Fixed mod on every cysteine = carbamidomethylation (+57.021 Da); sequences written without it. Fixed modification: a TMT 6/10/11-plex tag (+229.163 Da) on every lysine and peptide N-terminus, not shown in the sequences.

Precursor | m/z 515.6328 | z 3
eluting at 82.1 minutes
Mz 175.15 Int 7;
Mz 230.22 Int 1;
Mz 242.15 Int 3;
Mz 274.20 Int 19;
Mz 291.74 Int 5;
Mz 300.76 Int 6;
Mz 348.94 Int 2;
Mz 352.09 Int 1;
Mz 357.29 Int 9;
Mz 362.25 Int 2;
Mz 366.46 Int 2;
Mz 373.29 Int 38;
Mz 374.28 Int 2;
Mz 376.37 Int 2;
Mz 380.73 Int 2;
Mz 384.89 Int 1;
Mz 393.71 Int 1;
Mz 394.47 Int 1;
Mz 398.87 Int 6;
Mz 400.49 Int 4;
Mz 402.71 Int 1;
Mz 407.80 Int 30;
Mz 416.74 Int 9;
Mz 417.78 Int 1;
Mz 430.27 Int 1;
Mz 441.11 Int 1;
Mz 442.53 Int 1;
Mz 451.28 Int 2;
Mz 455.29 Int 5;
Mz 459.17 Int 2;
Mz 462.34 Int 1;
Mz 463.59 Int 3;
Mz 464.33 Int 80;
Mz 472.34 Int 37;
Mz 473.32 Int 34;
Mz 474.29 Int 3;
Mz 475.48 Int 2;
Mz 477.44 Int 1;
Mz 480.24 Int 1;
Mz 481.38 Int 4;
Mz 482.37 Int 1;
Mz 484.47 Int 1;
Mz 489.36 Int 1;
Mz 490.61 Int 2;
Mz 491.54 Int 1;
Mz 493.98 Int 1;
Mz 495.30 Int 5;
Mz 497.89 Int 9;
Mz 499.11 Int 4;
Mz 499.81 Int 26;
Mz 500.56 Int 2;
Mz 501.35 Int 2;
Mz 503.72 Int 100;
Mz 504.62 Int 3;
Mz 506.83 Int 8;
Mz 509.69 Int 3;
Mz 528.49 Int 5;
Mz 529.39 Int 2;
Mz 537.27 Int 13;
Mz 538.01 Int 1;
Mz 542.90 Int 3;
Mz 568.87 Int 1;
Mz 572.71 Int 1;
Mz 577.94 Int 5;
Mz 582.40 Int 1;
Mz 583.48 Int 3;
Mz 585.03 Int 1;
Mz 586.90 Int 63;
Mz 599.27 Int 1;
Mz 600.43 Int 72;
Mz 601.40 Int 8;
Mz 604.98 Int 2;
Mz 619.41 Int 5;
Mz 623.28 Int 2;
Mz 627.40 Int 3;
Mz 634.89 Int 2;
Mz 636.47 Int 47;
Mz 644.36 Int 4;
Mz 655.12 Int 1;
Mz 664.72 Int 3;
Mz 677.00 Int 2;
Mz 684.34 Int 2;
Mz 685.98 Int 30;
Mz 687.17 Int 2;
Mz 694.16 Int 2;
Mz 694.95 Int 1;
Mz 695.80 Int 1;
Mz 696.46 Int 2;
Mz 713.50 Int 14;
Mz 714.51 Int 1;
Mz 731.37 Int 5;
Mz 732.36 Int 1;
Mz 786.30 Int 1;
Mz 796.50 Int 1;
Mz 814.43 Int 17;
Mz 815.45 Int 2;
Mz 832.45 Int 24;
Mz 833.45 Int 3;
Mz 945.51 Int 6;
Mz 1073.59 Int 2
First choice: AVEDSTLQVVVR
How sure: very strong
Modified residues: only the fixed ones
Mass error: -0.4 ppm
Share of listed intensity explained: 67%
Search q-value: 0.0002
Species: Homo sapiens
Observed mass: 1543.877 Da
Order not fixed by the main ion series: A1-D4
Interpreted peaks: y1 at 175.15, y2 at 274.20, y5^2 at 300.76, y6^2 at 357.29, y3 at 373.29, y3 13C at 374.28, y7^2 at 407.80, b6^2 at 416.74, y8^2 at 451.28, y4-NH3 at 455.29, b7-H2O^2 at 464.33, y4 at 472.34, y9-H2O^2 at 499.81, a3 at 501.35, b8^2 at 537.27, b9-H2O^2 at 577.94, b9^2 at 586.90, y5 at 600.43, y5 13C at 601.40, b10^2 at 636.47, b4 at 644.36, b11^2 at 685.98, y6 at 713.50, y6 13C at 714.51, b5 at 731.37, b5 13C at 732.36, b6-H2O or y7 at 814.43, b6 at 832.45, b6 13C at 833.45, b7 at 945.51, b8 at 1073.59

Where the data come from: Sample source (organism): Homo sapiens. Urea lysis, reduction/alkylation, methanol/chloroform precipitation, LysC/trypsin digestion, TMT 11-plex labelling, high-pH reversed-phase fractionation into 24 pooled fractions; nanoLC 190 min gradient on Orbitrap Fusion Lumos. Digestion: trypsin. Recorded with CID fragmentation (instrument: Orbitrap Fusion Lumos). Fragment m/z values are accurate only to about 0.5.